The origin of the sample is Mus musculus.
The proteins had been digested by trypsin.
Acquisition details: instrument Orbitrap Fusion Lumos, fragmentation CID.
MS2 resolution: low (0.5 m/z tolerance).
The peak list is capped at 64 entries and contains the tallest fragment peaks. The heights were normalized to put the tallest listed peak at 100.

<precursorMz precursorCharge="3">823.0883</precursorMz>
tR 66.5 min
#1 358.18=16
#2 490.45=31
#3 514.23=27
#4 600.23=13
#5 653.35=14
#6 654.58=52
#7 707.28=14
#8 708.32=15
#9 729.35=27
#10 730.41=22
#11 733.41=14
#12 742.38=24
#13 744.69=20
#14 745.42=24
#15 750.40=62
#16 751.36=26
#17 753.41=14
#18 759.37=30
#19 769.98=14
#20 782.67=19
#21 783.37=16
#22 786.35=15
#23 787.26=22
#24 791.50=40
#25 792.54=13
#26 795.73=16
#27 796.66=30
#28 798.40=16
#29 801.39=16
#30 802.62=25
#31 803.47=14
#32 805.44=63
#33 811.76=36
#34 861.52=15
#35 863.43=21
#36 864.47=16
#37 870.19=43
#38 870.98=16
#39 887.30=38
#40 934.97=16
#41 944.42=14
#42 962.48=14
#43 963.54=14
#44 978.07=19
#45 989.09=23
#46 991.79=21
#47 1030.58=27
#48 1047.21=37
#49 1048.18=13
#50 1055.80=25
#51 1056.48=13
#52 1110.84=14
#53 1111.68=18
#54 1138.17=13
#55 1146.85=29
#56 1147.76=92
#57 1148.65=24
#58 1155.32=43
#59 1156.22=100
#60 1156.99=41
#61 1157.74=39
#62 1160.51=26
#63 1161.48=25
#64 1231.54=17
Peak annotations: 514.23 is y5, 490.45 is y9^2, 654.58 is y12^2, 870.19 is y17^2, 991.79 is y19^2, 1055.80 is y20^2, 358.18 is b1, 600.23 is b3, 729.35 is b4, 887.30 is b6, 944.42 is b7, 1160.51 is b9, 1231.54 is b10, 744.69 is b12^2, 653.35 is y6-NH3, 863.43 is y8-NH3, 962.48 is y9-NH3, 798.40 is b5-H2O, 1138.17 is b20-H2O^2
Top hit: [TMT6plex]-QQNESAGSEAQEVIPRPAGNR (99%)
Elemental formula: C98[13C]4H168N33[15N]O37
Calculated monoisotopic mass: 2466.2414 Da
Precursor error: +0.7 ppm
Bond coverage: 10 of 20
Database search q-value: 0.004
Protein match: Smad nuclear-interacting protein 1 (Snip1, Q8BIZ6)
Location: 181-201